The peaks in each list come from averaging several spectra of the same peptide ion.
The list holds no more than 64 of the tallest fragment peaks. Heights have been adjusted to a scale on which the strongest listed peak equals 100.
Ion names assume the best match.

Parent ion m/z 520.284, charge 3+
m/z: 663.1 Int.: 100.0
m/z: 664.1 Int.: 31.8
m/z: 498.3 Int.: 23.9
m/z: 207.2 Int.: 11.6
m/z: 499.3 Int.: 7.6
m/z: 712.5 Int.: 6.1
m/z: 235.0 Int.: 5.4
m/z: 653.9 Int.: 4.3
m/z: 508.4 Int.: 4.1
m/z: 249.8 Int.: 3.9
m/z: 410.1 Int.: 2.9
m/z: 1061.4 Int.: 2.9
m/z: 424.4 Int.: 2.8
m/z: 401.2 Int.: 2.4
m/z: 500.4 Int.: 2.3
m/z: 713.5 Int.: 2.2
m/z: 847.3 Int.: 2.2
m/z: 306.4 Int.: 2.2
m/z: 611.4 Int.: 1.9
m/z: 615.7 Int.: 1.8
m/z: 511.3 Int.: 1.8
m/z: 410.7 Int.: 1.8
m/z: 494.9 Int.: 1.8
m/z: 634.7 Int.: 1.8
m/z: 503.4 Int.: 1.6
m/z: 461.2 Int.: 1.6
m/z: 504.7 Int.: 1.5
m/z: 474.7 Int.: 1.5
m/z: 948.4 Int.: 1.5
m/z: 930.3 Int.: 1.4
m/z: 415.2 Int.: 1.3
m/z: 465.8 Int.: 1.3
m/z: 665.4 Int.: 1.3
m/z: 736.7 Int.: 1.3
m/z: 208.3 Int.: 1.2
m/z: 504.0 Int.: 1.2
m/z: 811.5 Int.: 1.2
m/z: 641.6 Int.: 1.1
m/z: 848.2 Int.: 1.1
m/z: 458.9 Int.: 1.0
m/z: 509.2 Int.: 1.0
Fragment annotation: 401.2 y3+, 498.3 y4+, 249.8 y4++, 306.4 y5++, 712.5 y6+, 811.5 y7+, 663.1 y12++, 235.0 b2+, 847.3 b8+, 424.4 b8++, 948.4 b9+, 1061.4 b10+, 653.9 y12-H2O++, 207.2 a2+, 499.3 y4+ M+1, 713.5 y6+ M+1, 848.2 b8+ M+1
Best candidate: SFGGDHFVTLPLLR - confident
Molecular formula: C73H111N19O19 | Theoretical neutral mass: 1557.8304 Da | Intensity explained: 72% | Cleavages seen: 6 of 13 | From protein: Agmatinase (speB, P60651) | Protein's organism: Escherichia coli

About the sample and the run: Sampled organism(s): Escherichia coli. The fragments were produced by CID. Fragment tolerance: 0.5 m/z.